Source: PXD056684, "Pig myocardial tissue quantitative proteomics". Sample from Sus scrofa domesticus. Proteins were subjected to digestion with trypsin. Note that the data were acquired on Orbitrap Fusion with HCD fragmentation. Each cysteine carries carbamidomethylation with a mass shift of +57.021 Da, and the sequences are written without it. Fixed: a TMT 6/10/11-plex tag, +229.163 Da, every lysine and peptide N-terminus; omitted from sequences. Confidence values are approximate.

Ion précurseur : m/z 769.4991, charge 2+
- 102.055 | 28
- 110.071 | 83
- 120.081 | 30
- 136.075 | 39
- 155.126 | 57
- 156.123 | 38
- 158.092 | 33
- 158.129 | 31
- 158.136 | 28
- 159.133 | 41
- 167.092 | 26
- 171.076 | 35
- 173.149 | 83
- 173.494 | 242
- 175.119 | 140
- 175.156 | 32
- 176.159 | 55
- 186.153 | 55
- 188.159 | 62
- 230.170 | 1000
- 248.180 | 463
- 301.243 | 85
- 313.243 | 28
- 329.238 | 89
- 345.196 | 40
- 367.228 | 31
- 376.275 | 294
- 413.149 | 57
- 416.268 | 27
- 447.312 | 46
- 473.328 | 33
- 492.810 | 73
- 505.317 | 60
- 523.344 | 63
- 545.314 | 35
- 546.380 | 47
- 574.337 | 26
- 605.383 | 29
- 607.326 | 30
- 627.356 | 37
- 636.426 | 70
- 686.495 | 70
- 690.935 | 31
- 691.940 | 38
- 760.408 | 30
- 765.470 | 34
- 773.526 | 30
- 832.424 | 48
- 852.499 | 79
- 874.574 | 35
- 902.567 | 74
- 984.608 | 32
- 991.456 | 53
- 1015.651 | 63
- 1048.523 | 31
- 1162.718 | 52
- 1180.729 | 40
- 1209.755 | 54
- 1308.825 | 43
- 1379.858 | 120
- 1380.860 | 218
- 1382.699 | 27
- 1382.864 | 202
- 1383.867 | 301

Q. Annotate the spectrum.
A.
immonium E 102.055
immonium F 120.081
tag ion 230.170
a(1) 301.243
b(1) 329.238
y(1) 376.275
y(2) 523.344
int(KSE) 574.337
y(6)^2 605.383
y(3) 636.426
b(2) 686.495
y(4) 765.470
b(3) 773.526
y(5) 852.499
a(4) 874.574
b(4) 902.567
b(5) 1015.651
b(6) 1162.718
y(6) 1209.755

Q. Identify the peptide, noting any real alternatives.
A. VKSELFK 99%

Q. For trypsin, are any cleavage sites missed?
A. Missed cleavage count: 1; located after K2.